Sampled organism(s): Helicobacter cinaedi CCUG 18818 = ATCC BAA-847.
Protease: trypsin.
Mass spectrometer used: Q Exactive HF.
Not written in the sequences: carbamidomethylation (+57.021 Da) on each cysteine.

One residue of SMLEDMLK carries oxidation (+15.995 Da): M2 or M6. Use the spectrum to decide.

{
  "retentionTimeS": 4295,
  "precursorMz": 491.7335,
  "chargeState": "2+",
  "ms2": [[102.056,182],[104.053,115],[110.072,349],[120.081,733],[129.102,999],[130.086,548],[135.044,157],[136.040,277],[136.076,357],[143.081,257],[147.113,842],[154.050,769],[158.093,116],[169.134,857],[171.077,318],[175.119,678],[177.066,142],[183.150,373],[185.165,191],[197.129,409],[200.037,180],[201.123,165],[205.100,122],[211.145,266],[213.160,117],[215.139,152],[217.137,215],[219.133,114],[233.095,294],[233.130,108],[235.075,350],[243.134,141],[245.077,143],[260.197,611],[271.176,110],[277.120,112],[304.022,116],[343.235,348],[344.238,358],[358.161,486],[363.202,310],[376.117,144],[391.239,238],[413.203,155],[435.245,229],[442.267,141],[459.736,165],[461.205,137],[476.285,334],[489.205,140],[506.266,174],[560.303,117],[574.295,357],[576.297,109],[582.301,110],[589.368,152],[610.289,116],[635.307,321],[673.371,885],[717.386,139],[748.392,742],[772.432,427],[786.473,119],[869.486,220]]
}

The site of modification is M2; the peptide is SM[Oxidation]LEDMLK. When tested against b2 at 235.075, y5 at 635.307 and y6 at 748.392, the placement at M2 holds and the placement at M6 does not.

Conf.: secure, 99%
Identified fragments: 129.10 y1-H2O | 147.11 y1 | 748.39 y6 | 260.20 y2 | 130.09 y1-NH3 | 358.16 int(LED) | 235.08 b2 | 635.31 y5 | 171.08 b2-CH4SO | 391.24 y3 | 102.06 Imm-E | 506.27 y4 | 459.74 parent-CH4SO++ | 413.20 b4-CH4SO | 376.12 int(EDM) | 489.21 int(LEDM) | 104.05 Imm-M